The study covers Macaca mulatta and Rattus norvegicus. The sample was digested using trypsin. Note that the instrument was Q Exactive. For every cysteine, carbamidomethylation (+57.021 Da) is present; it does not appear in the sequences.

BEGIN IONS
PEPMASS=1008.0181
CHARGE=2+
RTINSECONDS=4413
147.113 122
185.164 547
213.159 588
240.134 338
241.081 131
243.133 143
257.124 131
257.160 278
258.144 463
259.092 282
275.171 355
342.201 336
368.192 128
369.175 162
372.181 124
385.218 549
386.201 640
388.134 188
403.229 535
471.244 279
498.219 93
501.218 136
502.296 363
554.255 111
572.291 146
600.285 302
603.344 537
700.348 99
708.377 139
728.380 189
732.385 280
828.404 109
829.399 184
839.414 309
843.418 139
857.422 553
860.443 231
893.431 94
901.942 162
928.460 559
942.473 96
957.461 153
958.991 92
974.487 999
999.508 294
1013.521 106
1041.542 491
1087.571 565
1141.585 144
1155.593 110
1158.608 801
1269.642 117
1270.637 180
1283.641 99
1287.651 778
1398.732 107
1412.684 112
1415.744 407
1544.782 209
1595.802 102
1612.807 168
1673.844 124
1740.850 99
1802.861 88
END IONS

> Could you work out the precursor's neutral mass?
2014.022 Da, obtained as 2 × (m/z − 1.00728).

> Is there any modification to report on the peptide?
No.

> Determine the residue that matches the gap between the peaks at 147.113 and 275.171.
Taking the difference yields 128.058, in agreement with glutamine (Q), residue mass 128.059.

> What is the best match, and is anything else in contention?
{"VLEEEKEAINQETVQQK": "almost certain, 99%"}

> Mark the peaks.
147.113 (y1) | 275.171 (y2) | 403.229 (y3) | 502.296 (y4) | 603.344 (y5) | 732.385 (y6) | 860.443 (y7) | 974.487 (y8) | 1087.571 (y9) | 1158.608 (y10) | 1287.651 (y11) | 1415.744 (y12) | 708.377 (y12^2) | 1544.782 (y13) | 1802.861 (y15) | 901.942 (y15^2) | 213.159 (b2) | 342.201 (b3) | 471.244 (b4) | 600.285 (b5) | 728.380 (b6) | 857.422 (b7) | 928.460 (b8) | 1041.542 (b9) | 1155.593 (b10) | 1283.641 (b11) | 1412.684 (b12) | 1612.807 (b14) | 1740.850 (b15) | 257.160 (y2-18) | 258.144 (y2-17) | 385.218 (y3-18) | 386.201 (y3-17) | 843.418 (y7-17) | 957.461 (y8-17) | 1141.585 (y10-17) | 1269.642 (y11-18) | 893.431 (y15-17^2) | 839.414 (b7-18) | 185.164 (a2) | 572.291 (a5) | 999.508 (parent-17^2) | 241.081 (int. EE-18) | 243.133 (int. LE) | 257.124 (int. QQ) | 259.092 (int. EE) | 388.134 (int. EEE) | 501.218 (int. LEEE) | 1270.637 (y11-18 isotope)

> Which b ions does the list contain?
b2, b3, b4, b5, b6, b7, b8, b9, b10, b11, b12, b14 and b15.

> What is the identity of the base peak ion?
Assignment for m/z 974.487: y8, i.e. the last 8 residues (NQETVQQK), charge 1+.

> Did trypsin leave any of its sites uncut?
Missed cleavage count: 1; located after K6.

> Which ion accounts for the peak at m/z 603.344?
m/z 603.344 represents y5, namely the last 5 residues (TVQQK), charge 1+.